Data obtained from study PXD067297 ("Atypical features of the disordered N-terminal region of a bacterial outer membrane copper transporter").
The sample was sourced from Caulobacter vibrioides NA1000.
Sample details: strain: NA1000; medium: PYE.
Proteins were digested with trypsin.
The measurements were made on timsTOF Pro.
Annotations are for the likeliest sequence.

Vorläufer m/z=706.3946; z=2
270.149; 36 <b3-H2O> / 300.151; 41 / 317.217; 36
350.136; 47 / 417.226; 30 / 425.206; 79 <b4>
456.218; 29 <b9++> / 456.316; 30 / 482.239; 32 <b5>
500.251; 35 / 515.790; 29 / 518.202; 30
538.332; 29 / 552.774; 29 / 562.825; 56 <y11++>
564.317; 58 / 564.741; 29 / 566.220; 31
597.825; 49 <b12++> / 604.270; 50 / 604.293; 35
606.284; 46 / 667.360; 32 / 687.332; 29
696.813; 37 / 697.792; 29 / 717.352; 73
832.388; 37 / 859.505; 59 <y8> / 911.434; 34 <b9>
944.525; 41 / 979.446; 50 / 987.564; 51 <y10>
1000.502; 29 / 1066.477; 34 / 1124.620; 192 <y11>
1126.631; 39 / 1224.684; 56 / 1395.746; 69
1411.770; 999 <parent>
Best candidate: TSVHGAINMLGLAK
Probability correct: 90%
Modifications: none | Precursor error: +6.6 ppm | Bond coverage: 6 of 13 | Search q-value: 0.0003 | Protein's organism: Caulobacter vibrioides | Observed mass: 1410.775 Da | Order not fixed by the main ion series: T1-V3, I7-M9, L10-L12, A13-K14